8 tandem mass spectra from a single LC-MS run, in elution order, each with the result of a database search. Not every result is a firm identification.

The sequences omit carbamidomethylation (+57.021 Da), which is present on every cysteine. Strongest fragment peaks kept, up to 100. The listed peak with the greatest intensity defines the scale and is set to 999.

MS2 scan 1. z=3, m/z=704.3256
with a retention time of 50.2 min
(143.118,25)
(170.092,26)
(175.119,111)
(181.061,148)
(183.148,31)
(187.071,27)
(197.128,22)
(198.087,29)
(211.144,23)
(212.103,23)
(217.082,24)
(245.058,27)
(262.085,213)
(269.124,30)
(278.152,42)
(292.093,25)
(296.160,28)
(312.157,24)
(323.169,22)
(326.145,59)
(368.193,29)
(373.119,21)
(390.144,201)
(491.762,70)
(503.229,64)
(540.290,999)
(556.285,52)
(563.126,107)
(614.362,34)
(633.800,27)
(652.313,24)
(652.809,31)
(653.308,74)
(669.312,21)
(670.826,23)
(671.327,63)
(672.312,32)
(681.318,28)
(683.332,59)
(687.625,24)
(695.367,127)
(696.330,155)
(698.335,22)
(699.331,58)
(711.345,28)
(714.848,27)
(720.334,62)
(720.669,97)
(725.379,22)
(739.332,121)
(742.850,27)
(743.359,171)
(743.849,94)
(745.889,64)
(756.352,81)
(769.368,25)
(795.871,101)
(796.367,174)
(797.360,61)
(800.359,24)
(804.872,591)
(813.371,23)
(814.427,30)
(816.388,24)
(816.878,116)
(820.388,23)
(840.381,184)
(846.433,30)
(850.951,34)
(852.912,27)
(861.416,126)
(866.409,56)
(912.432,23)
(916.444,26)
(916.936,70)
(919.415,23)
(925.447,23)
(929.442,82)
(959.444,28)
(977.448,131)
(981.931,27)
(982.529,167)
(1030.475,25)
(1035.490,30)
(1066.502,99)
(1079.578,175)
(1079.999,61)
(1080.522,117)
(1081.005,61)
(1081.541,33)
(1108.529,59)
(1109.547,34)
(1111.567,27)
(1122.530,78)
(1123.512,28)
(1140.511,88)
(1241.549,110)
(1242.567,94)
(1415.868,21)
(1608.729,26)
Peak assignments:
  175.119 y1
  198.087 b2-CH4SO
  245.058 b2-NH3
  262.085 b2
  269.124 int(PNG)
  326.145 b3-CH4SO
  368.193 int(PNGV)
  373.119 b3-NH3
  390.144 b3
  503.229 b4
  670.826 y11++
  698.335 precursor-H2O+++
  699.331 y12++
  739.332 y6
  756.352 y13++
  795.871 y14-H2O++
  796.367 y14-NH3++
  804.872 y14++
  840.381 y7
  852.912 y15-NH3++
  861.416 y15++
  916.444 y16-H2O++
  916.936 y16-NH3++
  925.447 y16++
  959.444 y8-H2O
  977.448 y8
  1140.511 y9
  1241.549 y10
  1608.729 y14
Best match: NM[+15.9949]QLPNGVTYHTGTYQDR [almost certain, 99%]
Formula: C89H135N27O31S | Precursor error: +0.6 ppm | Taxon: Homo sapiens | Stretches of unproven order: N1-M2, G13-D17

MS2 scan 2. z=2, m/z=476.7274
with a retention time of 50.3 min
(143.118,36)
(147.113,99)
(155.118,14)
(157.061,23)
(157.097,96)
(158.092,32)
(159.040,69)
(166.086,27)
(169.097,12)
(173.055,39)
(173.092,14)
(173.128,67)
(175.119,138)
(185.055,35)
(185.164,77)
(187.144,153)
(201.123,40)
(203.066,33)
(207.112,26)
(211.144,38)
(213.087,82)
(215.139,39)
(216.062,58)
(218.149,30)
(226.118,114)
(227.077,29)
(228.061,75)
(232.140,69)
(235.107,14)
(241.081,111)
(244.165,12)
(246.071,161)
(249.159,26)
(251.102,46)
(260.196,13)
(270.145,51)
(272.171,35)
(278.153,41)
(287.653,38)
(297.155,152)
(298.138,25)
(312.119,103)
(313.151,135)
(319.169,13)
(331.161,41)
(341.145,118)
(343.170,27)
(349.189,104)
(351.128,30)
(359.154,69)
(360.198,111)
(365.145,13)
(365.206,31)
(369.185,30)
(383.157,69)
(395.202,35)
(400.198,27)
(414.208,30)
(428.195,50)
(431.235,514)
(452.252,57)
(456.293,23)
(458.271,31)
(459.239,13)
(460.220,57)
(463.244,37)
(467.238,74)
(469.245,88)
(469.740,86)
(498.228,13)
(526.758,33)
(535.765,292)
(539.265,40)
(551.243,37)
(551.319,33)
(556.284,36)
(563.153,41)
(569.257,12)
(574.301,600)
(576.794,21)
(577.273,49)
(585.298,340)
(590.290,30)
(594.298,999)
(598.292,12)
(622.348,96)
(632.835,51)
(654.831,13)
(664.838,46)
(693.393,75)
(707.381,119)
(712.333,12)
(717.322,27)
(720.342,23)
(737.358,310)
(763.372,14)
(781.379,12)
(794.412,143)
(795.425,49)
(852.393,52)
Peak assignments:
  158.092 y1-NH3
  159.040 b1
  175.119 y1
  228.061 b2-H2O
  232.140 y2
  246.071 b2
  331.161 a3
  341.145 b3-H2O
  343.170 y3-NH3
  359.154 b3
  360.198 y3
  414.208 y4-NH3
  431.235 y4
  577.273 y5-NH3
  594.298 y5
  707.381 y6
  794.412 y7
Best match: [+43.0058]-DSLYAQGR [almost certain, 99%]
Formula: C39H61N13O15 | Precursor error: -0.8 ppm | Taxon: Homo sapiens | Stretches of unproven order: none

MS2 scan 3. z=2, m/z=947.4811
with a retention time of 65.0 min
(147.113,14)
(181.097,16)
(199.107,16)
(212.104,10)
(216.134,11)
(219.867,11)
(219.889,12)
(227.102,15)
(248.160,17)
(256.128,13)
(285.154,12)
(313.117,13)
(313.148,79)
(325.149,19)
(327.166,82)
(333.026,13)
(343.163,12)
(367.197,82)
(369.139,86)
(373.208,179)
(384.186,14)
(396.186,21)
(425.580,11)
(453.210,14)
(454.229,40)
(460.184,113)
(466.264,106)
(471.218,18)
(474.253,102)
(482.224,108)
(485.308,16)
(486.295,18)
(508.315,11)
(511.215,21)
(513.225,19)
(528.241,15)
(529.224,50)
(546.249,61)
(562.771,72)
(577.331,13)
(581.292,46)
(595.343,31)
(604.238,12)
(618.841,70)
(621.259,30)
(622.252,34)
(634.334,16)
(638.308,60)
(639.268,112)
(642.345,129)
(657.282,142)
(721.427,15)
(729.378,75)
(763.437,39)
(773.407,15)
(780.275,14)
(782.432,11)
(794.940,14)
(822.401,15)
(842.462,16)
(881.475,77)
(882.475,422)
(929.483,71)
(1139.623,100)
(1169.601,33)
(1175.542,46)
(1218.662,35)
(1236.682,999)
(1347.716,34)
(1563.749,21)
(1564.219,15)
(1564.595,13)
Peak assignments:
  147.113 y1
  181.097 int(PT-H2O)
  199.107 int(PT)
  227.102 int(PE)
  248.160 y2
  256.128 int(GPT)
  313.117 b4-H2O
  327.166 int(PTQ)
  343.163 int(SGPT)
  384.186 int(GPTQ)
  474.253 y4
  508.315 int(PPLSL)
  511.215 b6-H2O
  529.224 b6
  595.343 int(PPLSLS)
  618.841 y12++
  639.268 b7-H2O
  642.345 y6
  657.282 b7
  729.378 y7
  773.407 y15-NH3++
  842.462 y8
  929.483 y9
  1139.623 y11
  1218.662 y12-H2O
  1236.682 y12
  1347.716 y13-NH3
Best match: ADSGPTQPPLSLSPAPETK at M+1 [highly likely, 90%]
Formula: C82H133N21O30 | Taxon: Homo sapiens | Stretches of unproven order: A1-T6, P9-L10, P14-A15, P16-E17

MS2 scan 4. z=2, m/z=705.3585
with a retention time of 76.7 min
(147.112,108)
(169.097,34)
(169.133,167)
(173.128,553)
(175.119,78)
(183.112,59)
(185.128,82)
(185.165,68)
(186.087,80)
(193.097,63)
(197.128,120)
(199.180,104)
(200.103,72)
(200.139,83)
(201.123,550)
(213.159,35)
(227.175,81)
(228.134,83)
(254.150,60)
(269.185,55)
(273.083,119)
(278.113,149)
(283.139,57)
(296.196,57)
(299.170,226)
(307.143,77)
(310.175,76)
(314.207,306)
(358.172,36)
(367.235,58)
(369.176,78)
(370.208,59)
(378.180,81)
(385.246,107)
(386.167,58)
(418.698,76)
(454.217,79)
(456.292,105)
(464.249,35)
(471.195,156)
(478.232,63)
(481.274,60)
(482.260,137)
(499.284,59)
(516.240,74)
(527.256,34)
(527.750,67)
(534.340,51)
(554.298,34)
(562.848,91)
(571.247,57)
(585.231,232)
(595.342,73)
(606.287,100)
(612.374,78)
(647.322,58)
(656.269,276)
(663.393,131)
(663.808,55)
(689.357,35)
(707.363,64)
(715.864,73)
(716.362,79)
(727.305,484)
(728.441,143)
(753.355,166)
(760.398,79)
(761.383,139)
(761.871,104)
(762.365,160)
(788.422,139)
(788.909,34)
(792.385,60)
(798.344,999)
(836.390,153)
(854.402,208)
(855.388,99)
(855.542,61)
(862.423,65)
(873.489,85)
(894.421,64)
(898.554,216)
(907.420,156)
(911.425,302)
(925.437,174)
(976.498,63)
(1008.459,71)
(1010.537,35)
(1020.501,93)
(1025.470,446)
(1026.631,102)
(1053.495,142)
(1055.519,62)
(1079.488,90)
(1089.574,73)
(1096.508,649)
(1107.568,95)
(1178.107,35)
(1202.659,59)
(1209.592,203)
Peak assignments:
  147.112 y1
  173.128 a2
  183.112 b2-H2O
  185.128 int(IA)
  186.087 int(AN)
  199.180 int(LI-CO)
  200.139 int(NL-CO)
  201.123 b2
  227.175 int(LI)
  228.134 int(NL)
  296.196 b3-H2O
  299.170 int(IAN)
  310.175 y2
  314.207 b3
  367.235 b4-H2O
  370.208 int(ANLA)
  385.246 b4
  481.274 b5-H2O
  482.260 b5-NH3
  499.284 b5
  585.231 y4
  595.342 b6-NH3
  612.374 b6
  656.269 y5
  727.305 y6
  798.344 y7
  911.425 y8
  1025.470 y9
  1079.488 y10-NH3
  1096.508 y10
  1209.592 y11
Best match: SLIANLAAAN[+0.9840]CYK [almost certain, 99%]
Formula: C61H100N16O20S | Precursor error: +0.3 ppm | Taxon: Homo sapiens | Stretches of unproven order: S1-L2, N10-C11

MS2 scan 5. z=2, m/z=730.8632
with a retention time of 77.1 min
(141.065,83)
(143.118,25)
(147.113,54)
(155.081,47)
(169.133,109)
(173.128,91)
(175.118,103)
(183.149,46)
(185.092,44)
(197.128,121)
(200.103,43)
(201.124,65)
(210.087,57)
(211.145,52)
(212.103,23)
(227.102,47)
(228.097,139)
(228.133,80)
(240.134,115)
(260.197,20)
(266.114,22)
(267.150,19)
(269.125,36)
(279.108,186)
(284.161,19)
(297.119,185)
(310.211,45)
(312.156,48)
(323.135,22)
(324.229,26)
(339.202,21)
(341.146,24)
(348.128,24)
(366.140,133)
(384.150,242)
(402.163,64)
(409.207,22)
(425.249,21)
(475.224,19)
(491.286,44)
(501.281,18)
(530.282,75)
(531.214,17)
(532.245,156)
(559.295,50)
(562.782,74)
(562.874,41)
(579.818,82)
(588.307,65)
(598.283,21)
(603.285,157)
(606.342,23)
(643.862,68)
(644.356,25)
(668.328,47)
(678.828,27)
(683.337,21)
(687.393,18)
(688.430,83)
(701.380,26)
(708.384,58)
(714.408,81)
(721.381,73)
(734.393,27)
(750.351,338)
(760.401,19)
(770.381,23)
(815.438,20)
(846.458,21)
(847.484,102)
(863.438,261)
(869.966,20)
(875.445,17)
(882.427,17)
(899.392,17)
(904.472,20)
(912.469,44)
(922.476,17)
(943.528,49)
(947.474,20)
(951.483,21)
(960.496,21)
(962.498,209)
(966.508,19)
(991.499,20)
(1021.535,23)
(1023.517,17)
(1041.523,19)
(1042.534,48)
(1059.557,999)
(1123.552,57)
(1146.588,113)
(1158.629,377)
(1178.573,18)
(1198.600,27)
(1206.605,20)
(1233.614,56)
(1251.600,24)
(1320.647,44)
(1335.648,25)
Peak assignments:
  141.065 b1
  169.133 int(PV-CO)
  175.118 y1
  185.092 int(SP)
  197.128 int(PV)
  200.103 a2
  210.087 b2-H2O
  228.097 b2
  284.161 int(SPV)
  297.119 b3-H2O
  310.211 int(PVI)
  384.150 b4-H2O
  402.163 b4
  475.224 y4
  530.282 y10++
  532.245 y5
  598.283 b6
  603.285 y6
  750.351 y7
  863.438 y8
  962.498 y9
  1042.534 y10-NH3
  1059.557 y10
  1146.588 y11
  1233.614 y12
  1320.647 y13
Best match: [+43.0058]-PSSSPVIFAGGQDR [almost certain, 99%]
Formula: C62H97N19O22 | Precursor error: +4.3 ppm | Taxon: Homo sapiens | Stretches of unproven order: G11-D13

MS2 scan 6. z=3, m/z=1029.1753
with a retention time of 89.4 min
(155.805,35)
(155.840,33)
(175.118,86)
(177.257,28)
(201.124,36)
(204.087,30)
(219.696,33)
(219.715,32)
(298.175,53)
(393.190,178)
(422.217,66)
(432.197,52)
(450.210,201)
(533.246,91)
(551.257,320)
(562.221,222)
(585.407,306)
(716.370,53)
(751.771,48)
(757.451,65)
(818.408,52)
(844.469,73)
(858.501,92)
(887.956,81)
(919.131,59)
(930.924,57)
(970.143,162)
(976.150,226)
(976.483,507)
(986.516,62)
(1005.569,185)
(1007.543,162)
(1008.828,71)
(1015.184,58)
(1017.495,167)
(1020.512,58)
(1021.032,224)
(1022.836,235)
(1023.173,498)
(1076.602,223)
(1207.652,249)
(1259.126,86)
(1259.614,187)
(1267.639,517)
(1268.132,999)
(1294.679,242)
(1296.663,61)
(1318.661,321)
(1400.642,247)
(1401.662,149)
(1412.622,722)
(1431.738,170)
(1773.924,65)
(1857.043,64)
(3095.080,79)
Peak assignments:
  175.118 y1
  201.124 int(VT)
  393.190 int(PGHT)
  422.217 a5
  432.197 b5-H2O
  450.210 b5
  533.246 b11++
  551.257 b6
  585.407 y5
  716.370 y13++
  757.451 y7
  858.501 y8
  930.924 b18-NH3++
  976.150 y27+++
  976.483 y27+++ isotope
  1005.569 y9
  1022.836 precursor-H2O+++
  1023.173 precursor-NH3+++
  1076.602 y10
  1207.652 y11
  1259.126 y23-NH3++
  1267.639 y23++
  1268.132 y23++ isotope
  1294.679 y12
  1431.738 y13
  1773.924 y16
Best match: ASPGHTPGCVTFVLNDHSMAFTGDALLIR at M+1 [more likely than not, 80%] / ASPGHTPGCVTFVLN[+0.9840]DHSMAFTGDALLIR [less likely, 10%]
Taxon: Homo sapiens

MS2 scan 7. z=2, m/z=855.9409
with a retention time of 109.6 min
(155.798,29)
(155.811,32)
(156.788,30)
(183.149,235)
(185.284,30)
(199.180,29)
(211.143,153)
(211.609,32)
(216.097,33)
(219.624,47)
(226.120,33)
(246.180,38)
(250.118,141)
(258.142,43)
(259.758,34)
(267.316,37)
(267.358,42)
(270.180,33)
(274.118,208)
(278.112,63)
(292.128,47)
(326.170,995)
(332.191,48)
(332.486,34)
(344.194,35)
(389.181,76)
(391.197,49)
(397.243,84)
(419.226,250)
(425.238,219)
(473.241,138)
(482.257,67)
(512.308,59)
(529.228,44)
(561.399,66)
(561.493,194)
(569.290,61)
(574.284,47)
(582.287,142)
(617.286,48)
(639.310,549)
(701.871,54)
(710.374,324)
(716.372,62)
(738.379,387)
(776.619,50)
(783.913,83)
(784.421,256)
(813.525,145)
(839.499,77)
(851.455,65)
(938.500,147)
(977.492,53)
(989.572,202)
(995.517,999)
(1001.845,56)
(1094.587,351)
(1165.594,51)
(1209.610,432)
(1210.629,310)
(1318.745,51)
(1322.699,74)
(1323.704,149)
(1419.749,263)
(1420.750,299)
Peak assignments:
  183.149 int(PL-CO)
  211.143 int(PL)
  258.142 y2-NH3
  270.180 int(IVG)
  274.118 b2-H2O
  292.128 b2
  326.170 int(PLD)
  332.191 y3
  389.181 b3
  419.226 y4
  425.238 int(PLDV)
  473.241 int(FPLD)
  569.290 int(PLDVGS)
  582.287 y5
  617.286 b5
  639.310 y6
  701.871 y14-NH3++
  710.374 y14++
  716.372 b6
  738.379 y7
  783.913 y15++
  851.455 y8
  938.500 y9
  977.492 y10-H2O
  995.517 y10
  1094.587 y11
  1209.610 y12
  1322.699 y13
  1419.749 y14
  1420.750 y14 isotope
Best match: [+43.0058]-TFPLDVGSIVGYSGQK [almost certain, 99%]
Formula: C77H119N19O25 | Precursor error: +2.8 ppm | Taxon: Homo sapiens | Stretches of unproven order: G14-K16

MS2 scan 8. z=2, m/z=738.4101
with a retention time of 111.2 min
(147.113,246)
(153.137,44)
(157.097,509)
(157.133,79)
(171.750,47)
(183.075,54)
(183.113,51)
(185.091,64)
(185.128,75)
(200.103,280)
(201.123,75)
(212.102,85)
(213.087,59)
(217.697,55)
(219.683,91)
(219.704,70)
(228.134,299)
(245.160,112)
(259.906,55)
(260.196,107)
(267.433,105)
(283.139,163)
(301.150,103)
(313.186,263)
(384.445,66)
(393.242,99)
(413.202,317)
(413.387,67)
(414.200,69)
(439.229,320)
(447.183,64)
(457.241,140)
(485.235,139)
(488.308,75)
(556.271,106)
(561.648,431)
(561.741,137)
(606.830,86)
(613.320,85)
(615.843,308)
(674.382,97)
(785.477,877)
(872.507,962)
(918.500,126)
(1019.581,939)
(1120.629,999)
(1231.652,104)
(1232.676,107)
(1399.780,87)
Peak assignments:
  147.113 y1
  157.097 b1
  183.113 int(SI-H2O)
  185.091 int(SP)
  200.103 int(AQ)
  201.123 int(SI)
  228.134 b2
  260.196 y2
  283.139 int(AQT-H2O)
  301.150 int(AQT)
  393.242 y7++
  413.202 int(PSID)
  439.229 b4-H2O
  457.241 b4
  488.308 y4
  615.843 y11-H2O++
  785.477 y7
  872.507 y8
  1019.581 y9
  1120.629 y10
  1231.652 y11-NH3
Best match: [+43.0058]-LAQTFSPSIDILK [almost certain, 99%]
Formula: C67H110N16O21 | Precursor error: +1.7 ppm | Taxon: Homo sapiens | Stretches of unproven order: P7-I9, D10-I11

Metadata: In terms of species, the sample is from Homo sapiens. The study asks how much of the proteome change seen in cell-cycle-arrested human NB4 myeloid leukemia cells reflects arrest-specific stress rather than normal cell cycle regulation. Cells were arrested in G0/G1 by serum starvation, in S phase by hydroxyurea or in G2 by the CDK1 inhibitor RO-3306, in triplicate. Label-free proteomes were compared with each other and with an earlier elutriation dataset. The sample: strain: NB4; material: cells; medium: RPMI-1640; method: label-free nanoLC-MS/MS, Q Exactive, Top10 HCD. The digesting enzyme was trypsin. These are HCD spectra.